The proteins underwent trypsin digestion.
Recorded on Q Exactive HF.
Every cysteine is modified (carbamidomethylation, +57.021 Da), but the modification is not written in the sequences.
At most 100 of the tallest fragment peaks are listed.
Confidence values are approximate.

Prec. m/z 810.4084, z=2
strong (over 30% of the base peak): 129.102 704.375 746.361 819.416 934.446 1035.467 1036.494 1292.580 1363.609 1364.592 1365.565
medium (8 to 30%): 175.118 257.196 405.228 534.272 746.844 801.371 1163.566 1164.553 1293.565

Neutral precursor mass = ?
First m/z − 1.00728, then × 2: 1618.802 Da.

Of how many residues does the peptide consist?
Residues: 14.

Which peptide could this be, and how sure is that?
  KKAEQTDDAVEVMR (0.99)

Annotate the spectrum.
175.118 is y1 | 405.228 is y3 | 534.272 is y4 | 704.375 is y6 | 819.416 is y7 | 934.446 is y8 | 1035.467 is y9 | 1292.580 is y11 | 1363.609 is y12 | 746.361 is y13^2 | 257.196 is b2

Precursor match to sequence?
Since the calculated m/z is 810.4065, the error works out to +2.3 ppm.

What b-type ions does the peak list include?
b2.

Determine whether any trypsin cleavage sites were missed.
2, C-terminal to K1 and K2.